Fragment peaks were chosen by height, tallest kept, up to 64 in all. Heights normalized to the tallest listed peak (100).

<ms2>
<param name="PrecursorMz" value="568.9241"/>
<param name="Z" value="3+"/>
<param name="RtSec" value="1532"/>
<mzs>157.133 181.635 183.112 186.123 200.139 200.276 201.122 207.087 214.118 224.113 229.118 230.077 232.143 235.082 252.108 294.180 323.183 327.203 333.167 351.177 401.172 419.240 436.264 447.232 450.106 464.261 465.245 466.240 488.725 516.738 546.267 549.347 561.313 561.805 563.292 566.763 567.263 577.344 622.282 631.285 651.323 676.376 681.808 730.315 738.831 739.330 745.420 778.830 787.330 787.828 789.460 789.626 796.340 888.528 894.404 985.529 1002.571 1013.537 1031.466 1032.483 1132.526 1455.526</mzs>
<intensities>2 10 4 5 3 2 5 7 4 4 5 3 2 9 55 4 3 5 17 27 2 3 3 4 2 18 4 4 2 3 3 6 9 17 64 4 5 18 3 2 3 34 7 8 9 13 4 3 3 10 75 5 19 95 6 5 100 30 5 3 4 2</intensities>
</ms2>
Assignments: {"201.122": "a2+", "229.118": "b2+", "294.180": "y2+", "447.232": "y4-H2O+", "465.245": "y4+", "566.763": "y9++", "567.263": "y9++ isotope", "622.282": "y10-H2O++", "631.285": "y10++", "651.323": "y5+", "681.808": "y11++", "730.315": "y12-NH3++", "738.831": "y12++", "739.330": "y12++ isotope", "787.330": "y13-H2O++", "787.828": "y13-NH3++", "796.340": "y13++", "894.404": "y7+", "1031.466": "y8+", "1132.526": "y9+"}
Peptide call: LDNTETHDQWGNFK
Assignment confidence: probable, 90%
Modifications: none
Elemental formula: C74H105N21O26
Precursor mass error: -2.0 ppm
Explained intensity: 16%
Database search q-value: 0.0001
Source protein: Restriction of telomere capping protein 5 (RTC5, Q12108)
Residues: 205-218
Neutral mass: 1703.750 Da

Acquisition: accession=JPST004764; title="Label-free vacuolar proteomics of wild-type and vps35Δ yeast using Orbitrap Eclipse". The specimen is from Saccharomyces cerevisiae. Sample details: strain: BY4741; material: isolated vacuoles; genotype: vps35 deletion; time: stationary phase. Protease for the digest: trypsin. Acquired on Orbitrap Eclipse with HCD.